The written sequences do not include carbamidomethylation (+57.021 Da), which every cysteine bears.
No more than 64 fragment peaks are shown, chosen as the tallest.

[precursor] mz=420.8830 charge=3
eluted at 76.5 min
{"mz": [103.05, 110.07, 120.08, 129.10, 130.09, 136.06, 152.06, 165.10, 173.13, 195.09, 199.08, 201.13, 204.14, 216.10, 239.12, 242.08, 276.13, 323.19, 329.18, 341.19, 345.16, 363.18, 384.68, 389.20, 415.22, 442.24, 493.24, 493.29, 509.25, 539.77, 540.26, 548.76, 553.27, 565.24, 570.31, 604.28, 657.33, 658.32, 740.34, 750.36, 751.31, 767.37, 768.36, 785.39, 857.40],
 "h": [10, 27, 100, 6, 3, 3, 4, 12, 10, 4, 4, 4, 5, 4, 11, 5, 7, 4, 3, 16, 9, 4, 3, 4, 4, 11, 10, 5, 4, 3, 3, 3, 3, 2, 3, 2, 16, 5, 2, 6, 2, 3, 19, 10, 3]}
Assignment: FQSLQSQTHGK [99%]
Calculated monoisotopic mass: 1259.6258 Da
Mass error: +1.0 ppm
Intensity explained: 78%
Bonds covered: 8 of 10
Observed mass: 1259.627 Da
Residues the ladder does not order: F1-Q2, G10-K11
Labelled peaks:
110.07,H immonium
120.08,F immonium
129.10,y1-18
130.09,y1-17
173.13,int SL-28
195.09,int HG
201.13,int SL
204.14,y2
216.10,int QS
239.12,int TH
276.13,b2
329.18,y6^2
341.19,y3
345.16,b3-18
363.18,b3
384.68,y7-17^2
415.22,parent-17^3
442.24,y4
493.24,y9^2
548.76,b10-18^2
553.27,y5-17
570.31,y5
657.33,y6
767.37,y7-18
768.36,y7-17
785.39,y7

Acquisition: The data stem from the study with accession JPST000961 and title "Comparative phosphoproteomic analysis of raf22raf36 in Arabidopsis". Organism of origin: Arabidopsis thaliana. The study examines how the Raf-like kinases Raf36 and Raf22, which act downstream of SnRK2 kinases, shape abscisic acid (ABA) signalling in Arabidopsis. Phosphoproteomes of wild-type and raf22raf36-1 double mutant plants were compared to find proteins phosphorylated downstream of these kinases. Enzyme used for proteolysis: trypsin. Run on TripleTOF 5600.